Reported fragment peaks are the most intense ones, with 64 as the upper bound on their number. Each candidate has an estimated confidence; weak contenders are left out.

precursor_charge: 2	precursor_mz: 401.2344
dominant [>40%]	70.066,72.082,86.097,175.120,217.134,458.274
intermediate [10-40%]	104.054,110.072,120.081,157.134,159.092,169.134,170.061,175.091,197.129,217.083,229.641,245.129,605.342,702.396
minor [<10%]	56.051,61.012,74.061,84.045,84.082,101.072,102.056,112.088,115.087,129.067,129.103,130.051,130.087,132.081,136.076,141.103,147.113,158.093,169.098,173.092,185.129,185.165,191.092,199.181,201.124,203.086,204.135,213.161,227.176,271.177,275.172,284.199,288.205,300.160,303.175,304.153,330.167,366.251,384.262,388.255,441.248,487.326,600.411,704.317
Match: VPFPSVR
Estimated probability: 0.95
Could also be: -
Molecular formula: C38H60N10O9
Monoisotopic mass: 800.4545 Da
Error: -0.3 ppm
Share of listed intensity explained: 61%
Bonds covered: 5 of 6
Source protein: Virulence protein (SRIMR7_38380, A0ABY3ZCX4)
Position in protein: 42-48
Organism: Streptomyces rimosus
Residues whose order the peaks leave open: S5-V6
Ions assigned:
  70.066 Imm-P
  72.082 Imm-V
  112.088 Imm-R-NH3
  120.081 Imm-F
  158.093 y1-NH3+
  169.134 a2+
  175.120 y1+
  197.129 b2+
  217.134 internal PF-CO
  229.641 y4++
  245.129 internal PF
  303.175 y5++
  441.248 b4+
  458.274 y4+
  605.342 y5+
  702.396 y6+

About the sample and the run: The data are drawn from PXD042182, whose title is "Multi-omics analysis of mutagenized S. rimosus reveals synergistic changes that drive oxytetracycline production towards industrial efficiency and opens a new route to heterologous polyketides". Sample organism: Streptomyces rimosus subsp. rimosus. The sample: material: cells. Digestion of the proteins employed trypsin. MS/MS acquired on Q Exactive HF. Peaks come from MaxQuant's processed lists, in which most multiply charged fragments are given as 1+.